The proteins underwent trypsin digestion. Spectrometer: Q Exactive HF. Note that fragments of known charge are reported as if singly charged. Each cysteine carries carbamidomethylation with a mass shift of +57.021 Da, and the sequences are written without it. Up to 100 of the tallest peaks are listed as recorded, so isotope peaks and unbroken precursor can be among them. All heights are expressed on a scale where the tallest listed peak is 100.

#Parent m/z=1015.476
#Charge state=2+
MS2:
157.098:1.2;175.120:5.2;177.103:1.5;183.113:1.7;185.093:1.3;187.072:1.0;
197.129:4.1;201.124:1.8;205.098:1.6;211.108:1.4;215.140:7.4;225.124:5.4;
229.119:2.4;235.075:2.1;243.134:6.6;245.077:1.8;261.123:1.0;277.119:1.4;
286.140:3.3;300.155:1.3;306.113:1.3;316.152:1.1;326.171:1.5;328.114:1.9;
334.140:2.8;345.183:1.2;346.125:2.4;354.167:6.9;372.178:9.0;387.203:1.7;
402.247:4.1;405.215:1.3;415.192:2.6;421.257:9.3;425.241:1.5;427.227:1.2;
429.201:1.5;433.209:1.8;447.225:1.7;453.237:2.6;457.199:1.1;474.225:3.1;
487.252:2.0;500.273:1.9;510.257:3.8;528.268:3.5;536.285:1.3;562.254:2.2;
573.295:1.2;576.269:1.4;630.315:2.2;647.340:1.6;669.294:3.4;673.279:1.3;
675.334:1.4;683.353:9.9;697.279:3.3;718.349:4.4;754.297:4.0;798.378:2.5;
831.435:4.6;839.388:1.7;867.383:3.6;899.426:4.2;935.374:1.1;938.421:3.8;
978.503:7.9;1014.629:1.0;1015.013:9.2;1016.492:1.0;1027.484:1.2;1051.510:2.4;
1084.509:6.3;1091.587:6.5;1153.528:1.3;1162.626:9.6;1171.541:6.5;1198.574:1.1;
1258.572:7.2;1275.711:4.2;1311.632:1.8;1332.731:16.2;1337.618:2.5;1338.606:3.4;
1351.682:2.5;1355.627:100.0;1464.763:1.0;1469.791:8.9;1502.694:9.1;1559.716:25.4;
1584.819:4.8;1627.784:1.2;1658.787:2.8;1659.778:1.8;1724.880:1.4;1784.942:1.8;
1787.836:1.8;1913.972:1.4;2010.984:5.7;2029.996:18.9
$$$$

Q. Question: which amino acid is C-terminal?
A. The residue is arginine (R).

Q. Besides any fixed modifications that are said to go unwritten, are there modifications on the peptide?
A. Modifications to report: none.

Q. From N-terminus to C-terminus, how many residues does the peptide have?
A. 18 residues long.

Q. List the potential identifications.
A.
* EIEVGFPSSGQTDFDFVR (confidence 99%)

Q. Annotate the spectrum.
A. y1 (175.120), y3 (421.257), y4 (536.285), y5 (683.353), y6 (798.378), y7 (899.426), y8 (1027.484), y9 (1084.509), y10 (1171.541), y11 (1258.572), y12 (1355.627), y13 (1502.694), y14 (1559.716), y15 (1658.787), y16 (1787.836), b2 (243.134), b3 (372.178), b5 (528.268), b6 (675.334), y10-H2O (1153.528), y12-H2O (1337.618), y12-NH3 (1338.606), b2-H2O (225.124), b3-H2O (354.167), b4-H2O (453.237), b5-H2O (510.257), a2 (215.140), a5 (500.273), a6 (647.340), int(VG) (157.098), int(GF-CO) (177.103), int(PS) (185.093), int(EV-CO) (201.124), int(GF) (205.098), int(EV-H2O) (211.108), int(EV) (229.119), int(EVG) (286.140), int(EVGF) (433.209), y15 13C (1659.778)